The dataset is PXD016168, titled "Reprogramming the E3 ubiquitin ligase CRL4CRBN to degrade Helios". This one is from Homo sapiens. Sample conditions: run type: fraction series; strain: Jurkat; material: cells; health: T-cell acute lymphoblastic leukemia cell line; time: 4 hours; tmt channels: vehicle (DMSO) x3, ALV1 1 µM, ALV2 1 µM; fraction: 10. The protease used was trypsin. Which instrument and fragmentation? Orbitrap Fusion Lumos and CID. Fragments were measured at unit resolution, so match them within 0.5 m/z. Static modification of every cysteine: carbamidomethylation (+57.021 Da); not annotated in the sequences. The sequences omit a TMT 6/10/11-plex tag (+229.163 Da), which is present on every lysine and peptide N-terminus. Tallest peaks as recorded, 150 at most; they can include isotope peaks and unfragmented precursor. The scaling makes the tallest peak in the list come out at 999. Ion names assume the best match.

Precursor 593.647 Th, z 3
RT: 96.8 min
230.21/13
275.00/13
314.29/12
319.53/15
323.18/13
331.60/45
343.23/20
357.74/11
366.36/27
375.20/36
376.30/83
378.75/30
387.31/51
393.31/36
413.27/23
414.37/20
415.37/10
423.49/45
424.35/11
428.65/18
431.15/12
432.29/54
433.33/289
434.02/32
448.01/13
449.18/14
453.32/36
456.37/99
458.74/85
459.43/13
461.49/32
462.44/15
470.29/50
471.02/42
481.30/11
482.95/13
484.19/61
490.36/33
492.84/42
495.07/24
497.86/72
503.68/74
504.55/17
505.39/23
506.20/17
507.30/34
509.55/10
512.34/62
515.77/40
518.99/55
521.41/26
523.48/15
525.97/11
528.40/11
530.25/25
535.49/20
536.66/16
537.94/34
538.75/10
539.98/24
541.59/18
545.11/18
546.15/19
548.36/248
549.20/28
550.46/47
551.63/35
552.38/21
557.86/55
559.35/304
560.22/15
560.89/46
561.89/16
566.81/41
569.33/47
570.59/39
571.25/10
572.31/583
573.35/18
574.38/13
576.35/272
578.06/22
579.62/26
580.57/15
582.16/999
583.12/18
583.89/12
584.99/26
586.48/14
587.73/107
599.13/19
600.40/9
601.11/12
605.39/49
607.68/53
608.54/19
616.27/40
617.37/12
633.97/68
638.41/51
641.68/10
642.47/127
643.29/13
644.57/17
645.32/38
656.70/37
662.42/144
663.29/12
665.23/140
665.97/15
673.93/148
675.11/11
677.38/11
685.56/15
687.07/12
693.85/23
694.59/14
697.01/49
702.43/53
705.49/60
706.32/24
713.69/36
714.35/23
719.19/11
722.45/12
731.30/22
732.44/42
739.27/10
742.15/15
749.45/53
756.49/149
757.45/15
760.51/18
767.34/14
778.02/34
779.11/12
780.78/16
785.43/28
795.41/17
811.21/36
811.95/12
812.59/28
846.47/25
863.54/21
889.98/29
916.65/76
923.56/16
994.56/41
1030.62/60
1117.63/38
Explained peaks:
ion	m/z
y5 2+	375.20
y1	376.30
y6 2+	432.29
y2	433.33
b2	456.37
b5 2+	458.74
y7 2+	512.34
y3	548.36
y3 isotope	549.20
b7 2+	559.35
y8 2+	569.33
precursor-H2O 3+	587.73
b3	642.47
b3 isotope	643.29
y4-NH3	645.32
y4	662.42
y4 isotope	663.29
b9 2+	673.93
y5	749.45
b4	756.49
b4 isotope	757.45
y6	863.54
b6	1030.62
b7	1117.63
Ranked matches:
1. LLWNCNSNDGK, probability 99%
Mods: only the fixed ones; Intensity explained: 30%; Bonds covered: 9 of 10; Protein match: Ribosome-releasing factor 2, mitochondrial (GFM2, Q969S9); Residues the ladder does not order: L1-L2